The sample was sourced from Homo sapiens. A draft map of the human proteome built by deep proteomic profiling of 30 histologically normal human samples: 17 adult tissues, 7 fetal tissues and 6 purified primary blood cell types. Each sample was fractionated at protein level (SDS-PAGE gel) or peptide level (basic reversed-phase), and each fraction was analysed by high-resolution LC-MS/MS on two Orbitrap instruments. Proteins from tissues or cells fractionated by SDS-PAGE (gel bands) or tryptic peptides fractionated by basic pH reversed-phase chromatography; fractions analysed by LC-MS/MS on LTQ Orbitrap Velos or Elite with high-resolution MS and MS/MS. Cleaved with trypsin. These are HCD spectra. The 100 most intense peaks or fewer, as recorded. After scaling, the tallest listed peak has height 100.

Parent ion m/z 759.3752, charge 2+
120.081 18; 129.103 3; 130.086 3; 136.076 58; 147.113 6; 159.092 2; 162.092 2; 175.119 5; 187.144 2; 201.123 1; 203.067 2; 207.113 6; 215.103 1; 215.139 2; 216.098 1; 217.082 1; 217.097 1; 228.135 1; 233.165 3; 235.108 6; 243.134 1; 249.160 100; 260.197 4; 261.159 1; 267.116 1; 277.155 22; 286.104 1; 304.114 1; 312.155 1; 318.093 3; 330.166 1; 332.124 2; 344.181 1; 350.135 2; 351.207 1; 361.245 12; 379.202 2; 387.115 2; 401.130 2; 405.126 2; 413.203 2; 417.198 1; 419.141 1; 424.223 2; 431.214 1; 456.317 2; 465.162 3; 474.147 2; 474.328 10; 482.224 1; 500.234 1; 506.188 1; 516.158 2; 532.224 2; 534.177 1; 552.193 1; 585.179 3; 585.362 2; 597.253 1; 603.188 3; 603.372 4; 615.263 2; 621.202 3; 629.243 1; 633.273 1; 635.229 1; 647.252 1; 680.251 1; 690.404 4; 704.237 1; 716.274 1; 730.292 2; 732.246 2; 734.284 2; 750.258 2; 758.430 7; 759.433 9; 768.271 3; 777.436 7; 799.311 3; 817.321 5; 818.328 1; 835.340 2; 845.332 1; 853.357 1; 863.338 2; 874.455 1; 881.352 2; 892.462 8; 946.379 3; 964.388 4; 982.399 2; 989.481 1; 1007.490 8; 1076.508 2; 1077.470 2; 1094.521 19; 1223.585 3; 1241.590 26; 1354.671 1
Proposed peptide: YIFSDDSSQ(+0.98)LTIK
Confidence: confident
Chemical formula: C68H104N14O25
Precursor mass error: +4.0 ppm
Share of listed intensity explained: 78%
Bond coverage: 12 of 12
Protein match: Neural cell adhesion molecule 1 (NCAM1, P13591)
Protein's organism: Homo sapiens
Measured neutral mass: 1516.736 Da
Order not shown by the fragments: none
Fragment matches: 147.113 y(1) | 260.197 y(2) | 361.245 y(3) | 474.328 y(4) | 603.372 y(5) | 690.404 y(6) | 777.436 y(7) | 892.462 y(8) | 1007.490 y(9) | 1094.521 y(10) | 1241.590 y(11) | 1354.671 y(12) | 277.155 b(2) | 424.223 b(3) | 129.103 y(1)-H2O | 130.086 y(1)-NH3 | 456.317 y(4)-H2O | 585.362 y(5)-H2O | 874.455 y(8)-H2O | 989.481 y(9)-H2O | 1076.508 y(10)-H2O | 1223.585 y(11)-H2O | 249.160 a(2) | 187.144 internal LT-CO | 203.067 internal SD | 207.113 internal FS-CO | 215.139 internal LT | 217.082 internal SQ(+0.98) | 217.097 internal FS-H2O | 233.165 internal IF-CO | 235.108 internal FS | 243.134 internal Q(+0.98)L | 261.159 internal IF | 286.104 internal SSQ(+0.98)-H2O | 304.114 internal SSQ(+0.98) | 312.155 internal SQ(+0.98)L-H2O | 318.093 internal SDD | 330.166 internal SQ(+0.98)L | 332.124 internal FSD-H2O | 344.181 internal Q(+0.98)LT | 350.135 internal FSD | 405.126 internal SDDS | 417.198 internal SSQ(+0.98)L | 419.141 internal DSSQ(+0.98) | 431.214 internal SQ(+0.98)LT | 465.162 internal FSDD | 120.081 imm. F | 136.076 imm. Y